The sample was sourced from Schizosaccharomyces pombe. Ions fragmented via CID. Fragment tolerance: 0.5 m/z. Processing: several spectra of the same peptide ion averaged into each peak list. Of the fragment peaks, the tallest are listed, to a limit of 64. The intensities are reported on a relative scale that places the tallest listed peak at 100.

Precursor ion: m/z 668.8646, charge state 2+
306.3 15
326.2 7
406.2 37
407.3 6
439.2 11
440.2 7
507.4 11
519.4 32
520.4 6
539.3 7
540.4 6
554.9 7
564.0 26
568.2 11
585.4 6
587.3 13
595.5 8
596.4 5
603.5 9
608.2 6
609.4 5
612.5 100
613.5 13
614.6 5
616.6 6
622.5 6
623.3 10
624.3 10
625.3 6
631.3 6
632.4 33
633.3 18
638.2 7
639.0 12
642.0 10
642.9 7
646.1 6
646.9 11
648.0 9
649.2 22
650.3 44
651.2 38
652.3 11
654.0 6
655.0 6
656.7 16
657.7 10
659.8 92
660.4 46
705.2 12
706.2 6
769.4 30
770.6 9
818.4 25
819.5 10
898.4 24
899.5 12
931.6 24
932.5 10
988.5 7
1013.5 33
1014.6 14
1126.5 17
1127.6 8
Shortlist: {"LPLDEHLIGSSR": 0.99}
Molecular formula: C58H97N17O19 | Calculated monoisotopic mass: 1335.7147 Da | Protein: Alkaline phosphatase (SPBC14F5.13c, O60109)
Annotation: b3-H2O (306.3), y4 (406.2), y4 iso1 (407.3), b4 (439.2), y9^2 (507.4), y5 (519.4), y5 iso1 (520.4), y10^2 (564.0), b5 (568.2), y11^2 (612.5), y6 (632.4), parent-H2O^2 (659.8), b6 (705.2), b6 iso1 (706.2), y7 (769.4), y7 iso1 (770.6), b7 (818.4), b7 iso1 (819.5), y8 (898.4), y8 iso1 (899.5), b8 (931.6), b8 iso1 (932.5), b9 (988.5), y9 (1013.5), y9 iso1 (1014.6), y10 (1126.5), y10 iso1 (1127.6)